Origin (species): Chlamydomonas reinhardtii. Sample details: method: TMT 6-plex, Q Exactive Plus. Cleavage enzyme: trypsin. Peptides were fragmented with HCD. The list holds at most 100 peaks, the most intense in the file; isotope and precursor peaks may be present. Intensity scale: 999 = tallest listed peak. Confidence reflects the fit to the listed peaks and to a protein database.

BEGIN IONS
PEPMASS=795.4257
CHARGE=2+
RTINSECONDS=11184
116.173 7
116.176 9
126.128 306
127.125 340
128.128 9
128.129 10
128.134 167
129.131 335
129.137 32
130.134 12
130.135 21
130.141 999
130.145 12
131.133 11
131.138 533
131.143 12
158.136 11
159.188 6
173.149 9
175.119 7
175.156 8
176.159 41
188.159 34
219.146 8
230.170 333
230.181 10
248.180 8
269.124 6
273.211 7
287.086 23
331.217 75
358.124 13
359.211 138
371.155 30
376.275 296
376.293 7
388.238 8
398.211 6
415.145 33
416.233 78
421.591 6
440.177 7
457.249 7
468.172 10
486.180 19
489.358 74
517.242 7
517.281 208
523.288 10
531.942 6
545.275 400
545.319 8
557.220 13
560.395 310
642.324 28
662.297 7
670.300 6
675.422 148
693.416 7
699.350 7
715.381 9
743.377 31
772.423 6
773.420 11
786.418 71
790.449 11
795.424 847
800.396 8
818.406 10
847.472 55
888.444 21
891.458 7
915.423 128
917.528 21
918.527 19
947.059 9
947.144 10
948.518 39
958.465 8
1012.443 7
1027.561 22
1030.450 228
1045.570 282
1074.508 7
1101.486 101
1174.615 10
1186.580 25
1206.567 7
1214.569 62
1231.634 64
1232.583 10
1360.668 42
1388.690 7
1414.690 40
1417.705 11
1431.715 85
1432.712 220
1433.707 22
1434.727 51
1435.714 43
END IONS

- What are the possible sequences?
  [TMT6plex]-EGEPTGDDAIK[TMT6plex] (prob. 0.99)

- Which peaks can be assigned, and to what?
  130.14 (tag reporter); 795.42 (prec(2+)); 131.14 (tag reporter); 545.28 (b3); 127.13 (tag reporter); 129.13 (tag reporter); 230.17 (intact tag); 560.40 (y3); 126.13 (tag reporter); 376.28 (y1); 1045.57 (y8); 1030.45 (b8); 517.28 (a3); 128.13 (tag reporter); 675.42 (y4); 359.21 (b1); 915.42 (b7); 1101.49 (b9); 416.23 (b2); 331.22 (a1); 489.36 (y2); 786.42 (prec-H2O(2+)); 1231.63 (y10); 1214.57 (b10); 847.47 (y6); 948.52 (y7); 129.14 (tag reporter); 743.38 (b5); 371.16 (int PTGD); 642.32 (b4); 1186.58 (a10); 1027.56 (y8-H2O); 130.14 (tag reporter); 486.18 (int PTGDD); 557.22 (int PTGDDA); 131.14 (tag reporter); 130.13 (tag reporter); 130.15 (tag reporter); 773.42 (y5-NH3); 790.45 (y5); 131.13 (tag reporter); 1174.62 (y9); 523.29 (y8(2+)); 128.13 (tag reporter); 128.13 (tag reporter); 715.38 (a5); 388.24 (a2); 800.40 (b6); 1012.44 (b8-H2O)

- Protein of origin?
  Uncharacterized protein (CHLRE_09g416350v5, A8J513), residues 91 to 101.